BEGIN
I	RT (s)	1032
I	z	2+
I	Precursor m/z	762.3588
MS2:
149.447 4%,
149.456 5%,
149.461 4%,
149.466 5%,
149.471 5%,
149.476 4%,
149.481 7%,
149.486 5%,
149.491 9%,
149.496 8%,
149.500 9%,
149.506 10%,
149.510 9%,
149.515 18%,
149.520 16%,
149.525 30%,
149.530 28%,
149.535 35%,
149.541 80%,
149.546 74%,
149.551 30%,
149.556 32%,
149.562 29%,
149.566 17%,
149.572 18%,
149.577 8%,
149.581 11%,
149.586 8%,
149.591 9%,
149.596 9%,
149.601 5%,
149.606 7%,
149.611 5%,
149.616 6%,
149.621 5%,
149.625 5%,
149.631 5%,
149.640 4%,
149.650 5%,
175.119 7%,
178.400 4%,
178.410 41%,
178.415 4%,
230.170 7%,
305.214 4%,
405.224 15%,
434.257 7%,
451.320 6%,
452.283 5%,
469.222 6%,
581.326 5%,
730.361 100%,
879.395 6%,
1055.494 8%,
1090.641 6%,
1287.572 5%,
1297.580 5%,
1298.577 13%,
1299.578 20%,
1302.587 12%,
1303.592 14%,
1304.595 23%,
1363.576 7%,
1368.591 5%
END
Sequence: (tmtpro)-FESSGQDM(ox)FR
Assignment confidence: 0.90
Also possible: none in contention
Chemical formula: C59[13C]7H99N15[15N]2O22S
Backbone bonds with an ion: 4 of 9
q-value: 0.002
Protein: Thyroid receptor-interacting protein 11 (TRIP11, Q15643)
Taxon: Homo sapiens
Neutral mass: 1522.703 Da
Residues the ladder does not order: S3-D7, M8-F9
Ion assignments:
* 175.119 = y1
* 469.222 = y3
* 452.283 = b1
* 581.326 = b2
* 1055.494 = b7
* 405.224 = y3-64
* 879.395 = y8-64
* 730.361 = parent-64^2
* 305.214 = whole tag

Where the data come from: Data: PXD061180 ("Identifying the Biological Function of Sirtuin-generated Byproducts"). The sample was sourced from Homo sapiens. Recorded for this sample: strain: HCT116; material: cell lysate; extract: soluble fraction after 48-58 °C heat gradient; multiplexed treatments: water control, O-acetyl-ADP-ribose, ADP-ribose, nicotinamide, NAD, AMP (1 mM each). Digest: trypsin. MS instrument: Orbitrap Fusion Lumos | fragmentation: HCD.